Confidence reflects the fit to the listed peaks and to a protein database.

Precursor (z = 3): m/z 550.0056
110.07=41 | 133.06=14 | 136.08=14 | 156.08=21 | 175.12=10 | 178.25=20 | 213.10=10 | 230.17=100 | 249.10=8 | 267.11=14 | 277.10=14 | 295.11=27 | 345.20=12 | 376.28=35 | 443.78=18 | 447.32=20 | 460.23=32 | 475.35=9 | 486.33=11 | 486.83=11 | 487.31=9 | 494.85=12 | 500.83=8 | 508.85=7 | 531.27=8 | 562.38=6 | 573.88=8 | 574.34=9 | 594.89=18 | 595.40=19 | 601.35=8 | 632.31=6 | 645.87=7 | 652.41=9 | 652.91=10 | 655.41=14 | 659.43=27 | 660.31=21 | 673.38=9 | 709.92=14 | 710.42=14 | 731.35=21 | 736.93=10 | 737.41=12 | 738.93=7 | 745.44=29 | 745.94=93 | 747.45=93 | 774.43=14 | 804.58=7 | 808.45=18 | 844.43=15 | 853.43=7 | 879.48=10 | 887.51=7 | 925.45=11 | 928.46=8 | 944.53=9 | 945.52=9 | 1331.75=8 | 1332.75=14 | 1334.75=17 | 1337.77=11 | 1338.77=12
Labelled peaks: {"230.17": "tag ion", "345.20": "b1", "376.28": "y1", "447.32": "y2", "460.23": "b2", "494.85": "y5 2+", "531.27": "b3", "594.89": "y7 2+", "595.40": "y7 2+ M+1", "601.35": "b7 2+", "632.31": "a4", "652.41": "y8 2+", "652.91": "y8 2+ M+1", "660.31": "b4", "731.35": "b5", "804.58": "y3", "844.43": "b6"}
ID: (+229.16)-DDAEAIK(+229.16)AK(+229.16)
Confidence in the match: high, 99%
Modified residues: a TMT 6/10/11-plex tag on the N-terminus, a TMT 6/10/11-plex tag on K7 and a TMT 6/10/11-plex tag on K9
Calculated mass: 1646.9812 Da
Intensity explained: 31%
Protein match: Large ribosomal subunit protein bL12 (rplL, B8G1V3)
Protein positions: 105-113
Organism: Desulfitobacterium hafniense
Neutral mass: 1646.995 Da
Residues the ladder does not order: none

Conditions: In terms of species, the sample is from Desulfitobacterium hafniense DCB-2. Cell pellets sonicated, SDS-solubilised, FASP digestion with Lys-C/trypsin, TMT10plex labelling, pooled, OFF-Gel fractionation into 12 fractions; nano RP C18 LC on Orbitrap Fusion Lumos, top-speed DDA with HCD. Experimental condition: strain: DCB-2; material: cells; extract: OFF-Gel peptide fraction; fraction: 02. Proteolysis was carried out with trypsin. Precursors were fragmented using HCD; instrument: Orbitrap Fusion Lumos.